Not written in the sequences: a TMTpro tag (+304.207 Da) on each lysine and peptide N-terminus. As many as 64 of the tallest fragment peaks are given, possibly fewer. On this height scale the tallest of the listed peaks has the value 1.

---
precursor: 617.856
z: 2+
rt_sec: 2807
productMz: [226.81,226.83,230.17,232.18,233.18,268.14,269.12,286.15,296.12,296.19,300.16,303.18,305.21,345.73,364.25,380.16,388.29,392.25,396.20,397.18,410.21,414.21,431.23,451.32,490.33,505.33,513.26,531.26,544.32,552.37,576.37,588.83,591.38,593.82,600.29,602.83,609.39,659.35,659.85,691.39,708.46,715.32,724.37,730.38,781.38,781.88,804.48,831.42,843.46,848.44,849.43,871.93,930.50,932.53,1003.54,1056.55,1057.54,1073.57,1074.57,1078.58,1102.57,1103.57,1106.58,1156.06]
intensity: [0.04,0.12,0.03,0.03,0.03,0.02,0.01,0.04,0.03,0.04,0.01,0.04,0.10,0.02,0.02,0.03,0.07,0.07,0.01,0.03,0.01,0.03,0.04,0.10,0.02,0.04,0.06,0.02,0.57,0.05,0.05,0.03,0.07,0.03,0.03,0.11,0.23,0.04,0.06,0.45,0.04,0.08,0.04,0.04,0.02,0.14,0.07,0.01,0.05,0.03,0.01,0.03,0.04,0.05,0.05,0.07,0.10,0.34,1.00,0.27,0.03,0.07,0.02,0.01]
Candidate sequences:
  SLADIQQR: 99%
Modifications: only the fixed ones
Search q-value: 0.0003
Matched peaks: y2-NH3 = 286.15, internal-LAD = 300.16, y2 = 303.18, cleaved tag = 305.21, a1 = 364.25, b1 = 392.25, y3-NH3 = 414.21, y3 = 431.23, b2 = 505.33, y4 = 544.32, b3 = 576.37, y5 = 659.35, b4 = 691.39, y6 = 730.38, b5 = 804.48, y7 = 843.46, b6 = 932.53

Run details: Proteolysis was carried out with trypsin. Source instrument: Orbitrap Fusion Lumos.